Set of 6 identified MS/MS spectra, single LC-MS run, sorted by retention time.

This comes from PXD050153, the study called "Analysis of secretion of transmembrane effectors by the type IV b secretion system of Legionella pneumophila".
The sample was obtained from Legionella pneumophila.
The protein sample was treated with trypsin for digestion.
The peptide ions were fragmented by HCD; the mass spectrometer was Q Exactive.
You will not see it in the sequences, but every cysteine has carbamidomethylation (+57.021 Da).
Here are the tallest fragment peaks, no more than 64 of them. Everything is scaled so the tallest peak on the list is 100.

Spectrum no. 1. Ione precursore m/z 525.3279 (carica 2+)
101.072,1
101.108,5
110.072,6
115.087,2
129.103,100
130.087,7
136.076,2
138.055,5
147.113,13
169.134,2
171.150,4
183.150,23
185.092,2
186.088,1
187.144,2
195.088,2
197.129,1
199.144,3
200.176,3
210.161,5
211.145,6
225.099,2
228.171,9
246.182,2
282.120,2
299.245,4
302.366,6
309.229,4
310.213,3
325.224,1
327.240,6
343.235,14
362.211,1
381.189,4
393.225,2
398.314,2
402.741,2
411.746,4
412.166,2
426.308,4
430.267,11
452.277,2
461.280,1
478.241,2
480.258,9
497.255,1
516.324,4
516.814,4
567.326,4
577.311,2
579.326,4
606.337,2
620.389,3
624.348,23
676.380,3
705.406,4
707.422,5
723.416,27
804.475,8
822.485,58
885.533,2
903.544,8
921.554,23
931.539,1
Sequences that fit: {"KVVVGHSPVK": "99%"}
Modifications: none | Calculated monoisotopic mass: 1048.6393 Da | Order not fixed by the main ion series: none
Marked peaks: 101.108 a1; 110.072 immonium H; 129.103 y1-H2O; 130.087 y1-NH3; 147.113 y1; 169.134 int. PV-CO; 171.150 int. VV-CO; 185.092 int. SP; 195.088 int. GH; 197.129 int. PV; 199.144 int. VV; 200.176 a2; 210.161 b2-H2O; 211.145 b2-NH3; 225.099 int. HS; 228.171 b2; 246.182 y2; 282.120 int. GHS; 299.245 a3; 309.229 b3-H2O; 310.213 b3-NH3; 325.224 y3-H2O; 327.240 b3; 343.235 y3; 362.211 y7^2; 381.189 int. VGHS; 393.225 int. VVGH; 398.314 a4; 402.741 b8^2; 411.746 y8^2; 426.308 b4; 430.267 y4; 452.277 b9^2; 461.280 y9^2; 516.324 parent-H2O^2; 516.814 parent-NH3^2; 567.326 y5; 606.337 y6-H2O; 620.389 b6; 624.348 y6; 705.406 y7-H2O; 707.422 b7; 723.416 y7; 804.475 b8; 822.485 y8; 885.533 b9-H2O; 903.544 b9; 921.554 y9

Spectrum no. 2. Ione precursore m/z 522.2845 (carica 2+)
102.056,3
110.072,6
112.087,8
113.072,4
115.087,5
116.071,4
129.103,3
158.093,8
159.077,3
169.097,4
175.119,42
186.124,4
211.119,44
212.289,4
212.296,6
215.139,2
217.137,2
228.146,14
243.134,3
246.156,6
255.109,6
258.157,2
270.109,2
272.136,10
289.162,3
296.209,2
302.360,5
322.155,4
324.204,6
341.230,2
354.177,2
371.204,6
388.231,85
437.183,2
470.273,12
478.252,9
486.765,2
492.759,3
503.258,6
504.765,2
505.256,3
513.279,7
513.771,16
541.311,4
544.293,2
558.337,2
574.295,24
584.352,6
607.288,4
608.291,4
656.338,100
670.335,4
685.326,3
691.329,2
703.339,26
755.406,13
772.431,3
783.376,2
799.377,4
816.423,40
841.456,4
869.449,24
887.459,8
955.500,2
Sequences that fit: {"ARIEADVNR": "99%"}
Modifications: none | Calculated monoisotopic mass: 1042.5520 Da | Order not fixed by the main ion series: none
Marked peaks: 102.056 immonium E; 112.087 immonium R-NH3; 158.093 y1-NH3; 175.119 y1; 211.119 b2-NH3; 215.139 int. IE-CO; 228.146 b2; 243.134 int. IE; 272.136 y2-NH3; 289.162 y2; 324.204 b3-NH3; 341.230 b3; 371.204 y3-NH3; 388.231 y3; 470.273 b4; 478.252 y8-NH3^2; 486.765 y8^2; 503.258 y4; 513.279 parent-H2O^2; 513.771 parent-NH3^2; 541.311 b5; 574.295 y5; 656.338 b6; 685.326 y6-H2O; 703.339 y6; 755.406 b7; 816.423 y7; 841.456 a8; 869.449 b8; 955.500 y8-NH3

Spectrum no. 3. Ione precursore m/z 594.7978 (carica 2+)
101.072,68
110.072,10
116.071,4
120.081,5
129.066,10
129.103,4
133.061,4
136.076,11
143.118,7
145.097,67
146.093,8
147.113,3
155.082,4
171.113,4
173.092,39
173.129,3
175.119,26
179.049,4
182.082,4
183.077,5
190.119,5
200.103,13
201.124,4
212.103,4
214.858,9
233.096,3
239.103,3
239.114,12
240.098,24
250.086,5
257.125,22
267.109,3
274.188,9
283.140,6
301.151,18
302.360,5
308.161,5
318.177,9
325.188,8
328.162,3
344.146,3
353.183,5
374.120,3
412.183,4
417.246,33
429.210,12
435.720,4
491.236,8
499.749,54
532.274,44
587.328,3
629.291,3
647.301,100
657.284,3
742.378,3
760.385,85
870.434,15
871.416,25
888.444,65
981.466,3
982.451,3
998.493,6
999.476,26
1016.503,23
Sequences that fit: {"TAQQIDDE(+14.02)VR": "90%"}
Modifications: methylation on E8 | Calculated monoisotopic mass: 1187.5782 Da | Order not fixed by the main ion series: T1-A2
Marked peaks: 101.072 immonium Q; 145.097 a2; 155.082 b2-H2O; 173.092 b2; 175.119 y1; 200.103 int. AQ; 257.125 int. QQ; 274.188 y2; 283.140 b3-H2O; 301.151 b3; 328.162 int. AQQ; 344.146 int. IDD; 374.120 int. DDE(+14.02); 412.183 b4-NH3; 417.246 y3; 429.210 b4; 435.720 y7-H2O^2; 499.749 y8-H2O^2; 532.274 y4; 629.291 y5-H2O; 647.301 y5; 742.378 y6-H2O; 760.385 y6; 870.434 y7-H2O; 871.416 y7-NH3; 888.444 y7; 998.493 y8-H2O; 999.476 y8-NH3; 1016.503 y8

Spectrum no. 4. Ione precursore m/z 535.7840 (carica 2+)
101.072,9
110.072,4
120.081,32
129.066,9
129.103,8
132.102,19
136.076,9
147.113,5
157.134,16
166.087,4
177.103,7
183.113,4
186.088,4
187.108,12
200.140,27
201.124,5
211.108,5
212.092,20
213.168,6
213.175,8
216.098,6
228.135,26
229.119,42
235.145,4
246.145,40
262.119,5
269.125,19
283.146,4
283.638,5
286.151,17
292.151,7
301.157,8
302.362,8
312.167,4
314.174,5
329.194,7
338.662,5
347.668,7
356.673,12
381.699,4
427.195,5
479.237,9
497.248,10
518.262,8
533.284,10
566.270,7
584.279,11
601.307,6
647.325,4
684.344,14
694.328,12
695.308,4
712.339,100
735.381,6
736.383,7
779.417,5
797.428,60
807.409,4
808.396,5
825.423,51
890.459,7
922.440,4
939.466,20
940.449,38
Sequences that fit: {"ERPNSQINL": "99%"}
Modifications: none | Calculated monoisotopic mass: 1069.5516 Da | Order not fixed by the main ion series: E1-R2, P3-N4
Marked peaks: 101.072 immonium Q; 132.102 y1; 216.098 int. SQ; 228.135 y2-H2O; 229.119 y2-NH3; 246.145 y2; 269.125 b2-NH3; 283.638 b5-H2O^2; 286.151 b2; 347.668 b6-H2O^2; 356.673 b6^2; 427.195 int. PNSQ; 479.237 b4-H2O; 497.248 b4; 566.270 b5-H2O; 584.279 b5; 684.344 a6; 694.328 b6-H2O; 695.308 b6-NH3; 712.339 b6; 797.428 a7; 807.409 b7-H2O; 808.396 b7-NH3; 825.423 b7; 922.440 b8-NH3; 939.466 b8

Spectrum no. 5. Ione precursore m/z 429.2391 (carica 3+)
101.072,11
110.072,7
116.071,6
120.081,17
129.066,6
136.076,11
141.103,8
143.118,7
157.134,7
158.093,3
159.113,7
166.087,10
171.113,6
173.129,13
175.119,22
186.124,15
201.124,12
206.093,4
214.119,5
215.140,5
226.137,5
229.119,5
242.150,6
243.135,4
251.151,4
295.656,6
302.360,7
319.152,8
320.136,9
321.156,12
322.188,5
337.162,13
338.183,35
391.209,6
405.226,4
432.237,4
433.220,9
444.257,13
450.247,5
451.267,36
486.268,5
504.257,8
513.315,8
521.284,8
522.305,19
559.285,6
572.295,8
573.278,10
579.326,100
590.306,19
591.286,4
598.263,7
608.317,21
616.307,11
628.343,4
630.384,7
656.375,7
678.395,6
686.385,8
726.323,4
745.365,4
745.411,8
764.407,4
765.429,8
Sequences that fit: {"QAHLASVGAIYR": "99%"}
Modifications: none | Calculated monoisotopic mass: 1284.6939 Da | Order not fixed by the main ion series: Q1-H3
Marked peaks: 101.072 a1; 110.072 immonium H; 129.066 int. GA; 136.076 immonium Y; 158.093 y1-NH3; 175.119 y1; 226.137 y3^2; 242.150 int. GAI; 251.151 int. HL; 295.656 b6-H2O^2; 319.152 b3-H2O; 320.136 b3-NH3; 321.156 y2-NH3; 322.188 int. AHL; 337.162 b3; 338.183 y2; 432.237 b4-H2O; 433.220 b4-NH3; 450.247 b4; 451.267 y3; 504.257 b5-NH3; 521.284 b5; 522.305 y4; 579.326 y5; 590.306 b6-H2O; 591.286 b6-NH3; 608.317 b6; 678.395 y6; 764.407 b8; 765.429 y7

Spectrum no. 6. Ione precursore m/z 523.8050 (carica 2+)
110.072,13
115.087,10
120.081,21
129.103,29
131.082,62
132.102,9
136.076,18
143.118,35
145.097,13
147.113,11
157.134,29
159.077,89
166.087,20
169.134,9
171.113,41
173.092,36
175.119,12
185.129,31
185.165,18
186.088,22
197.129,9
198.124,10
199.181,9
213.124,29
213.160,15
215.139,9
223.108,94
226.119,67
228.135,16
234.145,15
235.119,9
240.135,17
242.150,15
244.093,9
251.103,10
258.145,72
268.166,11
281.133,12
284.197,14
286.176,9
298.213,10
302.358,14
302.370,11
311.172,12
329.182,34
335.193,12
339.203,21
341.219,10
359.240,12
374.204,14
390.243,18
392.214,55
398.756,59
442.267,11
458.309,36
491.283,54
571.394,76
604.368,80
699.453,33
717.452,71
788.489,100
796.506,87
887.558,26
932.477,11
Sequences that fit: {"SYPQIVIAR": "99%"}
Modifications: none | Calculated monoisotopic mass: 1045.5920 Da | Order not fixed by the main ion series: S1-Y2, I7-A8
Marked peaks: 136.076 immonium Y; 175.119 y1; 223.108 a2; 251.103 b2; 284.197 int. VIA; 339.203 int. PQI; 341.219 int. QIV; 359.240 y3; 390.243 y7-NH3^2; 398.756 y7^2; 458.309 y4; 571.394 y5; 699.453 y6; 796.506 y7